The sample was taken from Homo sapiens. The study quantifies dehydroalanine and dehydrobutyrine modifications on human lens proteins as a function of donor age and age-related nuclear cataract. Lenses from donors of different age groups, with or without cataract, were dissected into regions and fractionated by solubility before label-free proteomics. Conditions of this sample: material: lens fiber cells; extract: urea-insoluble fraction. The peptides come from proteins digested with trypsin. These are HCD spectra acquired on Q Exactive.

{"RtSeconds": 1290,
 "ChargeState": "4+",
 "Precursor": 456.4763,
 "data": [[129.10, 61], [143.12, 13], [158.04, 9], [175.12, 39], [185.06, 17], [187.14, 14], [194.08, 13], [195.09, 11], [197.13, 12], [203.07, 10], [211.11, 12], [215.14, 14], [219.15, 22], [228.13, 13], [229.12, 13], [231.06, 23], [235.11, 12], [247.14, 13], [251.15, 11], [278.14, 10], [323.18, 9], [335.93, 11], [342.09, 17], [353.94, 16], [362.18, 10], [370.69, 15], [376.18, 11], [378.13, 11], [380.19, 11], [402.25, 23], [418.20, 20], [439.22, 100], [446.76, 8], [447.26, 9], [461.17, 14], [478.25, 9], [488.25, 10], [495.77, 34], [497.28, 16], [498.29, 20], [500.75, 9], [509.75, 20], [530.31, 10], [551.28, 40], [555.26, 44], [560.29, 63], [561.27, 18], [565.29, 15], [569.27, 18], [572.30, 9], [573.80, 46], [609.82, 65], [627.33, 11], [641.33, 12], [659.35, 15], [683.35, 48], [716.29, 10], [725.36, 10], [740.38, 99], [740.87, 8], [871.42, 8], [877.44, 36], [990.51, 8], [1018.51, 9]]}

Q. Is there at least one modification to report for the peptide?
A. No, none.

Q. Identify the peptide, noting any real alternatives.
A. VQDDFVEIHGKHNER
Confidence in the match: confident

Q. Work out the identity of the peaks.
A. y1 175.12 | y3 418.20 | y4 555.26 | y4(2+) 278.14 | y5 683.35 | y6 740.38 | y6(2+) 370.69 | y7 877.44 | y7(2+) 439.22 | y8 990.51 | y8(2+) 495.77 | y9(2+) 560.29 | y10(2+) 609.82 | y12(2+) 740.87 | b2 228.13 | y6-NH3(2+) 362.18 | y9-H2O(2+) 551.28 | b2-NH3 211.11 | internal-HG 195.09 | internal-DD-CO 203.07 | internal-FV-CO 219.15 | internal-VE 229.12 | internal-DD 231.06 | internal-FV 247.14 | internal-IH 251.15 | internal-HGK 323.18 | internal-FVE 376.18 | internal-DDF 378.13 | internal-EIH 380.19

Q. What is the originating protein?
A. Alpha-crystallin A chain (CRYAA, P02489), residues 89 to 103.

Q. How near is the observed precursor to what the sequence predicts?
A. Taking 456.4762 as the calculated m/z, the error equals +0.2 ppm.

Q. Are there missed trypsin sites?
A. After K11; 1 in total.